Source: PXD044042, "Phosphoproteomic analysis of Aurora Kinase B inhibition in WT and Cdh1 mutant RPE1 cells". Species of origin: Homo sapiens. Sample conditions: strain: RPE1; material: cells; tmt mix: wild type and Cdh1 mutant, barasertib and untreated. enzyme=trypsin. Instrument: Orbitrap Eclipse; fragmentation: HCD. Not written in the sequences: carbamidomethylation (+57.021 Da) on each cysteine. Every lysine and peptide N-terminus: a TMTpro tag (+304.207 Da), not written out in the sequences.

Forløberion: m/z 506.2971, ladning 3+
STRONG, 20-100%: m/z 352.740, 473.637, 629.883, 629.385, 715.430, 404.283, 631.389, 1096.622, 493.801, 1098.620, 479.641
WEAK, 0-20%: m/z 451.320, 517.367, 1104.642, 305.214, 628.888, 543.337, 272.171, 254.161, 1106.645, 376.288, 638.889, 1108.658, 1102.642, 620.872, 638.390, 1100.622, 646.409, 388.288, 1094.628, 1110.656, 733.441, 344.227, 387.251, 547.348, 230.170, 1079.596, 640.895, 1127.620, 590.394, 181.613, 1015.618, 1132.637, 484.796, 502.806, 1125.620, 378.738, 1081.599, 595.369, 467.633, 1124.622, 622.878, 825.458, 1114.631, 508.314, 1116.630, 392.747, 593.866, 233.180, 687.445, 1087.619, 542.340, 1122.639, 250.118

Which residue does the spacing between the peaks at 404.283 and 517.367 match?
Gap of 113.084 observed, consistent with residue mass 113.084 for leucine or isoleucine (L/I).

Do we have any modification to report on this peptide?
Yes (phosphorylation on S4).

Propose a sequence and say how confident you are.
VLES(ph)PRK
ID confidence: very high
Next best: none close

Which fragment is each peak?
- y3(2+), 352.74
- p-H3PO4(3+), 473.64
- b4-H3PO4, 715.43
- b1, 404.28
- y1, 451.32
- b2, 517.37
- intact tag, 305.21
- a1, 376.29
- b3, 646.41
- y3-NH3(2+), 344.23
- y4-H3PO4(2+), 387.25
- y2-NH3, 590.39
- y6-H3PO4, 1015.62
- b6-H3PO4(2+), 484.80
- y6-H3PO4(2+), 508.31
- y3-NH3, 687.45

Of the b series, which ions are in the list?
b1, b2 and b3.

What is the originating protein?
Triple functional domain protein (TRIO, O75962), residues 2414 to 2420.

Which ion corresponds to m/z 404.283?
The ion observed at m/z 404.283 is b1. It represents the first residue (V), charge 1+.